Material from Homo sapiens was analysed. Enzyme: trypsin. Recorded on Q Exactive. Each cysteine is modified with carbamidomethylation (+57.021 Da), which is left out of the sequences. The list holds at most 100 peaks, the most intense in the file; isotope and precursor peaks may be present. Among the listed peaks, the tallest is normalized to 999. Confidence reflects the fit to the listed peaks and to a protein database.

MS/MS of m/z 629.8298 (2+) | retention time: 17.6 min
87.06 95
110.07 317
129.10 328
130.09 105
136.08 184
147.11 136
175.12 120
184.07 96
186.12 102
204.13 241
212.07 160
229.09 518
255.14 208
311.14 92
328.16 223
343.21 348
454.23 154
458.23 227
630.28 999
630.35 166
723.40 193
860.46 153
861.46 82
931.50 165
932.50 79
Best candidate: NNVAHGIVSYGK (99%)
Mods: none; Elemental formula: C55H87N17O17; Theoretical neutral mass: 1257.6466 Da; Share of listed intensity explained: 61%; Source protein: Cathepsin G (CTSG, P08311); Protein positions: 208-219; Precursor neutral mass: 1257.645 Da; Residues the ladder does not order: G6-V8, S9-Y10
Fragment assignments:
- b2, 229.09
- y1-H2O, 129.10
- Imm-H, 110.07
- y2, 204.13
- b3, 328.16
- y7, 723.40
- Imm-Y, 136.08
- y9, 931.50
- b2-NH3, 212.07
- y4, 454.23
- y8, 860.46
- y1, 147.11
- y1-NH3, 130.09
- y2-H2O, 186.12
- a1, 87.06
- b3-NH3, 311.14
- y8 M+1, 861.46
- y9 M+1, 932.50